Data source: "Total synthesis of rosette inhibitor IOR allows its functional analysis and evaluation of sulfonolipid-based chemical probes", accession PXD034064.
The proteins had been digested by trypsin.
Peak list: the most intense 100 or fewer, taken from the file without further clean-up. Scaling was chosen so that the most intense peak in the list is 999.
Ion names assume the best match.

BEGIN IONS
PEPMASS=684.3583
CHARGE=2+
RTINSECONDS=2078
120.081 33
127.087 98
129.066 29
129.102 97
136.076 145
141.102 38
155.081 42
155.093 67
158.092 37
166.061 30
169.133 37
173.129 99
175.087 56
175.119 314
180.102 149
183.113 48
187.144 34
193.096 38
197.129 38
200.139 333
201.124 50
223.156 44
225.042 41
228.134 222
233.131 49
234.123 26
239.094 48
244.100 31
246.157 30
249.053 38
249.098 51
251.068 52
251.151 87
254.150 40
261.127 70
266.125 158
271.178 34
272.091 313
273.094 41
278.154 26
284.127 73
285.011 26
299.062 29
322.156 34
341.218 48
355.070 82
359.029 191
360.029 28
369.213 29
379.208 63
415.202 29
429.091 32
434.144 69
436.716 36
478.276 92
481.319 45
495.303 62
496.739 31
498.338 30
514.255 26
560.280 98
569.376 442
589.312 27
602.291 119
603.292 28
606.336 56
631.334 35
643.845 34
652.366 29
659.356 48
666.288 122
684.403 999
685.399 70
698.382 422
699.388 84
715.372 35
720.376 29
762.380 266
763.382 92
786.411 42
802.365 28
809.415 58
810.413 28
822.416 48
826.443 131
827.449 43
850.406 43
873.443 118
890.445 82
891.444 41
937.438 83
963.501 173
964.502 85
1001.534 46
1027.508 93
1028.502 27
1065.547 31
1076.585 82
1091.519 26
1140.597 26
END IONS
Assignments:
  158.09 y1-NH3
  175.12 y1
  200.14 a2
  228.13 b2
  341.22 b3
  379.21 int. LHQ
  436.72 y7-H2O++
  478.28 b4
  514.26 y8++
  589.31 b5-NH3
  606.34 b5
  698.38 y6-CH4SO
  699.39 y6-CH4SO isotope
  762.38 y6
  763.38 y6 isotope
  826.44 y7-CH4SO
  827.45 y7-CH4SO isotope
  890.45 y7
  891.44 y7 isotope
  963.50 y8-CH4SO
  964.50 y8-CH4SO isotope
  1027.51 y8
  1076.59 y9-CH4SO
Sequence: NILHQPIEM[Oxidation]TR (0.99)
Chemical formula: C58H98N18O18S
Calculated mass: 1366.7027 Da
Mass error: -0.5 ppm
Share of listed intensity explained: 33%
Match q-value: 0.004
From protein: AGC/PKC/ALPHA protein kinase (PTSG_06585, F2UG86)
Position in protein: 512-522
Order taken from the database: N1-I2, P6-T10